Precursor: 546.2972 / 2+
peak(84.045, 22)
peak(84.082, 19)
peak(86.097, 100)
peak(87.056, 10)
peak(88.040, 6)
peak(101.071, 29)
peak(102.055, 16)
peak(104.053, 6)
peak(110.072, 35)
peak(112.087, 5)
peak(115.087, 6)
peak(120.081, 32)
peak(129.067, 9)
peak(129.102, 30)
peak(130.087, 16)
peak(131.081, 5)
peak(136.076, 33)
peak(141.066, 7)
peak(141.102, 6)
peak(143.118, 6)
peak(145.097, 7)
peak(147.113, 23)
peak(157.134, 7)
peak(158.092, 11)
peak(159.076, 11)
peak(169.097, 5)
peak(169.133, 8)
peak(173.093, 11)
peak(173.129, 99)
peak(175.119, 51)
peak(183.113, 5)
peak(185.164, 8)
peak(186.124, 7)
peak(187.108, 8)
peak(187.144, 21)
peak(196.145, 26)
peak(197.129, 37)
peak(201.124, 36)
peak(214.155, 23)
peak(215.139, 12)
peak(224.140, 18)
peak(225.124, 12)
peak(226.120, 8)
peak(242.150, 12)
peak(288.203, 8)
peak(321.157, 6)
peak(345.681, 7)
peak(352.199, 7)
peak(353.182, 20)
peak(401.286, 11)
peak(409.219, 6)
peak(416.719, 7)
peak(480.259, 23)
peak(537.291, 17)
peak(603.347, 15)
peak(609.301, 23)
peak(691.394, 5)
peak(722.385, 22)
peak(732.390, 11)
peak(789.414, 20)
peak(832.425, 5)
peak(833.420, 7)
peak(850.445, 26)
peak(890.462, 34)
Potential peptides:
- QLQLEAAYR, 99%
Precursor error: +2.5 ppm | Share of listed intensity explained: 44% | Cleavages seen: 6 of 8 | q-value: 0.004 | Source protein: ATP synthase F(0) complex subunit B1, mitochondrial (asb-1, Q20053) | Protein positions: 227-235 | Taxon: Caenorhabditis elegans | Order not shown by the fragments: Q1-L2, A7-Y8
Interpreted peaks:
84.05	Imm-E-H2O
86.10	Imm-L/I
101.07	a1
102.06	Imm-E
112.09	Imm-R-NH3
136.08	Imm-Y
158.09	y1-NH3
175.12	y1
214.16	a2
224.14	b2-H2O
225.12	b2-NH3
242.15	b2
321.16	y2-NH3
352.20	b3-H2O
353.18	b3-NH3
409.22	y3
416.72	y7-H2O++
480.26	y4
537.29	parent-H2O++
609.30	y5
722.39	y6
832.43	y7-H2O
833.42	y7-NH3
850.45	y7

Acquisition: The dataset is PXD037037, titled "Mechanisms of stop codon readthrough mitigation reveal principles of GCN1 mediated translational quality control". The study covers Caenorhabditis elegans and Homo sapiens. The proteins underwent trypsin digestion. Peptides were fragmented with HCD and the spectra were recorded on Q Exactive HF.